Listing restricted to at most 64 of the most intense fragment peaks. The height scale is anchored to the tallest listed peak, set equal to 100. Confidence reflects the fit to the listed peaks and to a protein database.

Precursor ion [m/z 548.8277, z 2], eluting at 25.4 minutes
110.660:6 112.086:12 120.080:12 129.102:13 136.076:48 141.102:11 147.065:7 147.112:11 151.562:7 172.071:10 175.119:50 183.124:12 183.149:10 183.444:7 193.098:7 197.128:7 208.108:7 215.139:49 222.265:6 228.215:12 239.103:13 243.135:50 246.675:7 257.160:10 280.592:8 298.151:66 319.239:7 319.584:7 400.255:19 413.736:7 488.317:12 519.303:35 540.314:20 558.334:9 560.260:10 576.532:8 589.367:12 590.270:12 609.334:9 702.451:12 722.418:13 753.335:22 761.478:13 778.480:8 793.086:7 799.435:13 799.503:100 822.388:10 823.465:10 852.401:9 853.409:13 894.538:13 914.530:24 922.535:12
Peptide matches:
  [+26.0157]-RDPLTITVR (prob. 85%)
Mods: an acetaldehyde adduct on the N-terminus
Calculated mass: 1095.6400 Da
Error: +0.7 ppm
Intensity explained: 51%
Bond coverage: 8 of 8
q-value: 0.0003
Species: Bos taurus
Observed mass: 1095.641 Da
Order not shown by the fragments: none
Peak labels: {"112.09": "imm. R-NH3", "175.12": "y1", "183.12": "b1", "197.13": "int LT-H2O", "215.14": "int LT", "257.16": "y2-NH3", "298.15": "b2", "400.26": "y7++", "488.32": "y4", "540.31": "prec-NH3++", "589.37": "y5", "609.33": "b5", "702.45": "y6", "722.42": "b6", "799.50": "y7", "823.47": "b7", "894.54": "a8", "914.53": "y8", "922.54": "b8"}

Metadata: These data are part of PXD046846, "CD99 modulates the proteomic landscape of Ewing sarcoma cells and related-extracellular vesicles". The sample under study is from Homo sapiens. The proteins underwent trypsin digestion. Instrument: Q Exactive.